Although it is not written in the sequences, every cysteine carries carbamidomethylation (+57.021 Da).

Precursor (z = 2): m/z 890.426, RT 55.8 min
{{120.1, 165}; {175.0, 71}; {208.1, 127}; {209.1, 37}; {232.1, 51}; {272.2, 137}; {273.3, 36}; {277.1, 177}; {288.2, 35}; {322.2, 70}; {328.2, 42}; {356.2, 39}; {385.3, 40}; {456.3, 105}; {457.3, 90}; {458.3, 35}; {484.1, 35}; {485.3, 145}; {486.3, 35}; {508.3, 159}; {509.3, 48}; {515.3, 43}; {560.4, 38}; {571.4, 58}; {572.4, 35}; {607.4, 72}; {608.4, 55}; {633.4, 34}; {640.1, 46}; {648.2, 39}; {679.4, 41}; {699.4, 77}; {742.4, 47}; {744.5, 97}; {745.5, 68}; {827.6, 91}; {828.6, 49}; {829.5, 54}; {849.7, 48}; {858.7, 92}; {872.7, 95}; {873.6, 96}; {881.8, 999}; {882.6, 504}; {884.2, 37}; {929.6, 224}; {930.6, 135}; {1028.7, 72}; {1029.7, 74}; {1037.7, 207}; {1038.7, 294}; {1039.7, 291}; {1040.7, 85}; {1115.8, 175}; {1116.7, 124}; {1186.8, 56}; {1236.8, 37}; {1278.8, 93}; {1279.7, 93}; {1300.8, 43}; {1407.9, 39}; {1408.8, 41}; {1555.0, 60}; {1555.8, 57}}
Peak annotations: 322.2 y2; 508.3 y4; 607.4 y5; 744.5 y6; 872.7 y7; 929.6 y8; 1028.7 y9; 1115.8 y10; 1278.8 y11; 640.1 y11++; 1407.9 y12; 1555.0 y13; 456.3 y8-H2O++; 356.2 b3-NH3; 485.3 b4-NH3; 881.8 precursor-H2O++; 120.1 imm F; 486.3 b4-NH3 M+1; 509.3 y4 M+1; 930.6 y8 M+1; 1116.7 y10 M+1; 1279.7 y11 M+1; 1408.8 y12 M+1; 1555.8 y13 M+1
Putative peptide: QPFEYSVGQHVGEFR, high, 99%
Modifications: none
Elemental formula: C81H114N22O24
Theoretical neutral mass: 1778.8376 Da
Intensity explained: 48%
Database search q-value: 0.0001
Protein match: Phosphatidylserine decarboxylase proenzyme, mitochondrial (TGME49_225550, S8F0R8)
Location: 362-376
Species: Toxoplasma gondii
Order not fixed by the main ion series: Q1-P2, G12-E13, F14-R15

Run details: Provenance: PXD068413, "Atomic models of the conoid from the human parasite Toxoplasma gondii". The origin of the sample is Toxoplasma gondii. Isolated conoid preparation run on 12% Bis-Tris SDS-PAGE, lanes cut into three sections and pooled, in-gel trypsin digestion; 2 h gradient on C18 CSH nanocolumn, Orbitrap Eclipse OT-IT-HCD. The protease here was trypsin. Measurements were performed with Orbitrap Eclipse as the instrument. Expect fragment mass errors of up to 0.5 m/z.